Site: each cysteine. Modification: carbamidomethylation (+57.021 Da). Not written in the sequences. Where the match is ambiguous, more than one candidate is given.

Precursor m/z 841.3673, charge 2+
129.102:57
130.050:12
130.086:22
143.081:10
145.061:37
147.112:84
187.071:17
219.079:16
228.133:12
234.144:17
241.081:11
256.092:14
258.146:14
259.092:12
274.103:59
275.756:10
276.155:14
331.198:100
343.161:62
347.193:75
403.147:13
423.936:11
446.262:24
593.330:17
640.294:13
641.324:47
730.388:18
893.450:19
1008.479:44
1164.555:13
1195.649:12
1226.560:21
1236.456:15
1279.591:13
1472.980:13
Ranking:
- SGEEDGVDYHFVAEK	0.99
PTMs: none
Formula: C73H104N18O28
Mass error: -4.0 ppm
Share of listed intensity explained: 62%
Bond coverage: 12 of 14
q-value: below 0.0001
From protein: MAGUK p55 subfamily member 2 (TRIADDRAFT_63748, B3RRY4)
Observed mass: 1680.720 Da
Labelled peaks: 129.102 y1-H2O, 130.086 y1-NH3, 145.061 b2, 147.112 y1, 187.071 GE internal, 241.081 EE-H2O internal, 256.092 b3-H2O, 258.146 y2-H2O, 259.092 EE internal, 274.103 b3, 276.155 y2, 347.193 y3, 403.147 b4, 446.262 y4, 593.330 y5, 640.294 y11++, 730.388 y6, 893.450 y7, 1008.479 y8, 1164.555 y10, 1279.591 y11

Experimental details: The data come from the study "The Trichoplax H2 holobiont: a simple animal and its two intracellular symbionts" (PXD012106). Source species: Trichoplax sp. H2. Proteins were proteolysed with trypsin. Instrument: Q Exactive (fragmentation by HCD).